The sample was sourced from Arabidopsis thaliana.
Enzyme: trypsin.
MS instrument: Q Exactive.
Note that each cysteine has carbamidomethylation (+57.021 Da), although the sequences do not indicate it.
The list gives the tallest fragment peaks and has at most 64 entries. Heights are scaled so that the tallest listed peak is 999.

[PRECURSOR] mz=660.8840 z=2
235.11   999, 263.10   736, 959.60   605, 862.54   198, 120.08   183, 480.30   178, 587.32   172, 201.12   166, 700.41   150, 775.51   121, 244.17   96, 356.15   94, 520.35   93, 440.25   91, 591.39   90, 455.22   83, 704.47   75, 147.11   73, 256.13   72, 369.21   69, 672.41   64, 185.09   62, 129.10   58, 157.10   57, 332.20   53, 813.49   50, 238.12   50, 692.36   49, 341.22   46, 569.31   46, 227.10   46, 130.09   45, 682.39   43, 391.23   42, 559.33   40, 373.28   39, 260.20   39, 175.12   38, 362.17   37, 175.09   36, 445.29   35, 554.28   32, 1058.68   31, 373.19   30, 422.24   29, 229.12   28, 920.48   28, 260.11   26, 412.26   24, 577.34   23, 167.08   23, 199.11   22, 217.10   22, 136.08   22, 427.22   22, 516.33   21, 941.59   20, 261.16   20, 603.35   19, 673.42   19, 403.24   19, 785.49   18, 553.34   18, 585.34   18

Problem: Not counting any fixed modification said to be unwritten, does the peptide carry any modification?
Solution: Negative.

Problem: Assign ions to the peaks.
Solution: 147.11 -> y1; 260.20 -> y2; 373.28 -> y3; 520.35 -> y4; 591.39 -> y5; 704.47 -> y6; 775.51 -> y7; 862.54 -> y8; 959.60 -> y9; 480.30 -> y9^2+; 1058.68 -> y10; 263.10 -> b2; 362.17 -> b3; 129.10 -> y1-H2O; 130.09 -> y1-NH3; 941.59 -> y9-H2O; 235.11 -> a2; 157.10 -> internal PS-CO; 167.08 -> internal PS-H2O; 185.09 -> internal PS; 238.12 -> internal PSA-H2O; 256.13 -> internal PSA; 261.16 -> internal FL; 332.20 -> internal LAF; 369.21 -> internal PSAL; 440.25 -> internal PSALA; 445.29 -> internal LAFL; 587.32 -> internal PSALAF; 120.08 -> immonium F

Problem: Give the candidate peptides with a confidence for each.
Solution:
  DFVPSALAFLLK | 99%